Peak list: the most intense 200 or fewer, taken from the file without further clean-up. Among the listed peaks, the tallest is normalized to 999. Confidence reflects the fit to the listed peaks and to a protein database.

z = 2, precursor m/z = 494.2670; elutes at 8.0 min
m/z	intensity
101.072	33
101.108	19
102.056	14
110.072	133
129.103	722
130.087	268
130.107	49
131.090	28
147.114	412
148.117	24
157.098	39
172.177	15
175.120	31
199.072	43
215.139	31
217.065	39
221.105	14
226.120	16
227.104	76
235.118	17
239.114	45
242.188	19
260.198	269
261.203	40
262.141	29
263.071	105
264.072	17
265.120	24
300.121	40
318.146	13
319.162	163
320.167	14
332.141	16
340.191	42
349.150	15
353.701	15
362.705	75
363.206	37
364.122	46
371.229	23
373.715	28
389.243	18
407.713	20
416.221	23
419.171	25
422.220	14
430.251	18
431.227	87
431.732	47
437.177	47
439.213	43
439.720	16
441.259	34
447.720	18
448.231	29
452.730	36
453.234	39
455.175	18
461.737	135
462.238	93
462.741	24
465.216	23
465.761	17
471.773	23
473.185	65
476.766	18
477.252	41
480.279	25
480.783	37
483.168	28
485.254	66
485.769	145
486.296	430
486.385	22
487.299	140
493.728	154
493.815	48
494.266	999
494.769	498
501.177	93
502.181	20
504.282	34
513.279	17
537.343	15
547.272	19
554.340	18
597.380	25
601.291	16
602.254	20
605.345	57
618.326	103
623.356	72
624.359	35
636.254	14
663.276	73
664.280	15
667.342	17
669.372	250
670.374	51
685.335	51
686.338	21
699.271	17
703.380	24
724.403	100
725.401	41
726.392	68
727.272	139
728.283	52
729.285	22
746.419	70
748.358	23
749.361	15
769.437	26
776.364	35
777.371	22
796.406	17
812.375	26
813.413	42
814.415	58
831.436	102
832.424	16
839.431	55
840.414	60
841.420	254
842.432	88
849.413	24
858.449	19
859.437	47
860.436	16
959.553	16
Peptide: GVQRLDGDK
Estimated confidence: 0.99
Theoretical neutral mass: 986.5145 Da; Precursor mass error: +5.0 ppm; Share of listed intensity explained: 46%; Cleavages seen: 7 of 8; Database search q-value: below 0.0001; Protein: Transcriptional attenuator, LytR family (SAMN02745219_02173, A0A1M6I0U6); Position in protein: 156-164; Precursor neutral mass: 986.519 Da; Residues whose order the peaks leave open: G1-V2
Peak assignments: immonium Q = 101.072, immonium K = 101.108, a2 = 129.103, y1-NH3 = 130.087, a2 isotope = 130.107, y1-NH3 isotope = 131.090, y1 = 147.114, y1 isotope = 148.117, b2 = 157.098, y2 = 262.141, y3 = 319.162, y3 isotope = 320.167, y7++ = 416.221, b4 = 441.259, p++ = 494.266, p++ isotope = 494.769, internal QRLD = 513.279, y5 = 547.272, b5 = 554.340, b6 = 669.372, b6 isotope = 670.374, y6 = 703.380, b7 = 726.392, y7-NH3 = 814.415, y7 = 831.436, b8 = 841.420
Likely interfering peptide: M(ox)DTHPEIK/2 at m/z 493.74, with y2 = 260.198, b2 = 263.071, y3 = 389.243, y4 = 486.296, b4 = 501.177, y5 = 623.356, y6 = 724.403, b6 = 727.272, y7 = 839.431

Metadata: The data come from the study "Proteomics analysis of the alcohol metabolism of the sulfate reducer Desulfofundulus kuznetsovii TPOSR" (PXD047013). Species sampled: Desulfofundulus sp. TPOSR. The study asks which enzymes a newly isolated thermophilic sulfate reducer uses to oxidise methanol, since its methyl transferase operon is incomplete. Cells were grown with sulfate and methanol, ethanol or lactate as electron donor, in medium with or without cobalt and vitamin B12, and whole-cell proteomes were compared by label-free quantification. Conditions of this sample: strain: TPOSR (DSM 110707); genome: GCF_011393055.1; material: cells; treatment: lactate (20 mM) as electron donor; time: mid-exponential phase. The protease here was trypsin. Mass spectrometer Orbitrap Exploris 480, fragmentation HCD.